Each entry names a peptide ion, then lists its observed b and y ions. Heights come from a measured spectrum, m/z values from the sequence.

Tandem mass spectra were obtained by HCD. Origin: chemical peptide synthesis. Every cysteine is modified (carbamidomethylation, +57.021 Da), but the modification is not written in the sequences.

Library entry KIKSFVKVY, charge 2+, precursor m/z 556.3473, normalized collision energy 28
<pre>
465.810 | 100 (b8^2)
182.081 | 31 (y1)
281.150 | 31 (y2)
870.508 | 30 (y7)
831.545 | 29 (b7)
416.276 | 25 (b7^2)
703.450 | 24 (b6)
742.413 | 13 (y6)
242.186 | 12 (b2)
409.245 | 11 (y3)
983.592 | 11 (y8)
435.758 | 9 (y7^2)
655.381 | 4 (y5)
370.281 | 4 (b3)
</pre>

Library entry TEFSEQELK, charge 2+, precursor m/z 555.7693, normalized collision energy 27
<pre>
880.441 | 100 (y7)
231.098 | 69 (b2)
733.373 | 35 (y6)
147.113 | 12 (y1)
440.724 | 10 (y7^2)
646.341 | 7 (y5)
1009.484 | 5 (y8)
517.298 | 5 (y4)
378.166 | 4 (b3)
260.197 | 4 (y2)
389.239 | 2 (y3)
505.245 | 2 (y8^2)
</pre>

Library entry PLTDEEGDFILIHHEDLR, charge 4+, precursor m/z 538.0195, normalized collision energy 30
<pre>
516.783 | 100 (y8^2)
288.203 | 61 (y2)
573.325 | 59 (y9^2)
556.261 | 43 (b5)
646.859 | 40 (y10^2)
403.699 | 36 (y6^2)
857.352 | 32 (b8)
732.883 | 29 (y12^2)
669.331 | 27 (y5)
427.219 | 23 (b4)
806.390 | 23 (y6)
460.241 | 22 (y7^2)
704.373 | 17 (y11^2)
175.119 | 15 (y1)
211.144 | 15 (b2)
685.304 | 13 (b6)
431.575 | 10 (y10^3)
532.273 | 10 (y4)
919.474 | 8 (y7)
312.192 | 7 (b3)
1004.421 | 7 (b9)
488.925 | 6 (y12^3)
797.405 | 5 (y13^2)
742.325 | 5 (b7)
1032.558 | 5 (y8)
382.552 | 5 (y9^3)
335.169 | 5 (y5^2)
403.230 | 4 (y3)
469.917 | 3 (y11^3)
</pre>

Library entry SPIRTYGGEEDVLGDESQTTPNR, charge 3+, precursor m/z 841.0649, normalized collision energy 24
<pre>
1104.492 | 100 (y10)
386.215 | 96 (y3)
603.275 | 92 (b11^2)
652.810 | 53 (b12^2)
1217.576 | 38 (y11)
1217.578 | 38 (y22^2)
487.262 | 37 (y4)
803.401 | 33 (y7)
588.310 | 32 (y5)
1205.543 | 32 (b11)
1304.612 | 32 (b12)
609.291 | 25 (y11^2)
1047.470 | 22 (y9)
709.352 | 21 (b13^2)
716.369 | 17 (y6)
832.431 | 14 (b8)
932.443 | 14 (y8)
795.376 | 12 (b15^2)
1417.696 | 12 (b13)
859.897 | 10 (b16^2)
1017.966 | 9 (b19^2)
1068.490 | 8 (b20^2)
967.442 | 8 (b18^2)
718.388 | 8 (b6)
737.862 | 7 (b14^2)
1090.516 | 7 (b10)
961.474 | 6 (b9)
552.749 | 6 (y10^2)
903.413 | 6 (b17^2)
775.410 | 5 (b7)
545.762 | 4 (b10^2)
454.277 | 4 (b4)
175.119 | 4 (y1)
481.241 | 3 (b9^2)
658.826 | 3 (y12^2)
1474.717 | 2 (b14)
1316.644 | 2 (y12)
555.325 | 2 (b5)
289.162 | 2 (y2)
402.204 | 2 (y7^2)
298.176 | 2 (b3)
1589.744 | 2 (b15)
185.092 | 2 (b2)
1805.819 | 1 (b17)
358.688 | 1 (y6^2)
1718.787 | 1 (b16)
902.403 | 1 (y17^2)
1431.671 | 1 (y13)
</pre>

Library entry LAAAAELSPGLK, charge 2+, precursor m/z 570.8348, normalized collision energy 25
<pre>
185.128 | 100 (b2)
814.467 | 97 (y8)
956.541 | 92 (y10)
743.430 | 84 (y7)
256.166 | 69 (b3)
885.504 | 56 (y9)
614.387 | 47 (y6)
501.303 | 44 (y5)
327.203 | 41 (b4)
414.271 | 35 (y4)
478.774 | 29 (y10^2)
527.282 | 25 (b6)
398.240 | 20 (b5)
1027.578 | 18 (y11)
147.113 | 16 (y1)
640.366 | 15 (b7)
407.737 | 14 (y8^2)
727.398 | 7 (b8)
443.256 | 5 (y9^2)
317.218 | 4 (y3)
</pre>

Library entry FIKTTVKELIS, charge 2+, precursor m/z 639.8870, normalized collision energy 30
<pre>
509.811 | 100 (y9^2)
530.824 | 99 (b9^2)
587.366 | 57 (b10^2)
261.160 | 56 (b2)
219.134 | 44 (y2)
1018.614 | 39 (y9)
890.519 | 38 (y8)
690.419 | 32 (b6)
474.282 | 31 (b8^2)
1060.640 | 28 (b9)
490.302 | 26 (b4)
589.356 | 22 (y5)
789.472 | 16 (y7)
947.556 | 15 (b8)
389.255 | 14 (b3)
566.353 | 12 (y10^2)
688.424 | 11 (y6)
106.050 | 9 (y1)
818.513 | 9 (b7)
591.350 | 8 (b5)
409.760 | 4 (b7^2)
461.261 | 3 (y4)
1173.724 | 3 (b10)
332.218 | 3 (y3)
</pre>

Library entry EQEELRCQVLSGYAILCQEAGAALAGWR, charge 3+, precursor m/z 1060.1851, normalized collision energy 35
<pre>
801.437 | 100 (y8)
1289.606 | 96 (y12)
872.474 | 86 (y9)
1402.690 | 75 (y13)
1001.516 | 66 (y10)
175.119 | 65 (y1)
489.257 | 63 (y4)
418.220 | 57 (y3)
673.378 | 54 (y6)
1129.575 | 48 (y11)
1285.620 | 40 (b10)
1172.536 | 35 (b9)
602.341 | 34 (y5)
586.772 | 27 (b9^2)
258.108 | 26 (b2)
832.391 | 23 (b14^2)
744.415 | 22 (y7)
1429.674 | 19 (b12)
1586.811 | 17 (y15)
643.314 | 17 (b10^2)
1663.774 | 16 (b14)
1515.774 | 16 (y14)
1749.874 | 16 (y16)
715.341 | 15 (b12^2)
1073.468 | 15 (b8)
1592.737 | 14 (b13)
537.238 | 13 (b8^2)
1372.653 | 13 (b11)
245.132 | 10 (y4^2)
</pre>

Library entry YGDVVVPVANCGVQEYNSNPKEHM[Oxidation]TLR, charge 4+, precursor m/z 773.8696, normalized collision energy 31
<pre>
820.718 | 100 (y21^3)
336.119 | 98 (b3)
534.256 | 87 (b5)
435.187 | 71 (b4)
881.912 | 56 (y14^2)
633.324 | 52 (b6)
959.957 | 42 (y16^2)
1132.513 | 36 (y19^2)
753.362 | 34 (y12^2)
817.883 | 32 (y13^2)
514.271 | 21 (y8^2)
1027.535 | 21 (y8)
1096.994 | 19 (y18^2)
1039.973 | 17 (y17^2)
853.741 | 15 (y22^3)
673.345 | 15 (y5)
175.119 | 13 (y1)
931.447 | 13 (y15^2)
671.830 | 12 (y11^2)
1231.578 | 11 (b12)
221.092 | 11 (b2)
730.377 | 10 (b7)
802.388 | 10 (y6)
1230.573 | 10 (y21^2)
614.809 | 9 (y10^2)
389.251 | 7 (y3)
829.445 | 7 (b8)
536.286 | 7 (y4)
571.293 | 6 (y9^2)
1182.047 | 6 (y20^2)
693.651 | 6 (y17^3)
900.483 | 5 (b9)
1141.578 | 5 (y9)
1228.610 | 4 (y10)
755.344 | 3 (y19^3)
1342.653 | 3 (y11)
288.203 | 3 (y2)
930.483 | 2 (y7)
731.665 | 2 (y18^3)
788.367 | 2 (y20^3)
1505.717 | 2 (y12)
502.577 | 2 (y12^3)
448.223 | 1 (y11^3)
</pre>

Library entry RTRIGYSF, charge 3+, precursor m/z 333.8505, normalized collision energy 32
<pre>
166.086 | 100 (y1)
292.685 | 56 (b5^2)
374.217 | 42 (b6^2)
417.733 | 26 (b7^2)
207.632 | 25 (b3^2)
747.426 | 18 (b6)
584.363 | 13 (b5)
253.118 | 8 (y2)
264.174 | 3 (b4^2)
414.257 | 3 (b3)
</pre>

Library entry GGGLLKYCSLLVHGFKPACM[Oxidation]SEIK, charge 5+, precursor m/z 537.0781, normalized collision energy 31
<pre>
710.839 | 100 (y12^2)
719.349 | 98 (y18^3)
260.197 | 90 (y2)
115.050 | 85 (b2)
474.229 | 80 (y12^3)
642.310 | 55 (y11^2)
147.113 | 54 (y1)
664.995 | 38 (y17^3)
760.373 | 37 (y13^2)
916.974 | 34 (y16^2)
951.427 | 33 (y8)
762.048 | 31 (y19^3)
172.072 | 26 (b3)
507.251 | 24 (y13^3)
611.651 | 24 (y16^3)
816.915 | 22 (y14^2)
476.217 | 20 (y8^2)
285.156 | 20 (b4)
544.946 | 16 (y14^3)
728.392 | 15 (b14^2)
540.265 | 14 (y9^2)
996.989 | 13 (y17^2)
613.799 | 11 (y10^2)
582.641 | 10 (y15^3)
799.742 | 10 (y20^3)
873.458 | 8 (y15^2)
783.338 | 8 (y6)
1079.522 | 7 (y9)
398.240 | 6 (b5)
623.307 | 6 (y5)
392.172 | 5 (y6^2)
</pre>

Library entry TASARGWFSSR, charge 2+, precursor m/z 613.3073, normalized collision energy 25
<pre>
175.119 | 100 (y1)
739.352 | 84 (y6)
1051.496 | 49 (b10)
487.262 | 41 (b5)
173.092 | 39 (b2)
877.432 | 38 (b8)
964.464 | 29 (b9)
349.183 | 17 (y3)
496.251 | 17 (y4)
262.151 | 15 (y2)
730.363 | 15 (b7)
260.124 | 13 (b3)
562.783 | 12 (y10^2)
544.284 | 11 (b6)
682.331 | 10 (y5)
</pre>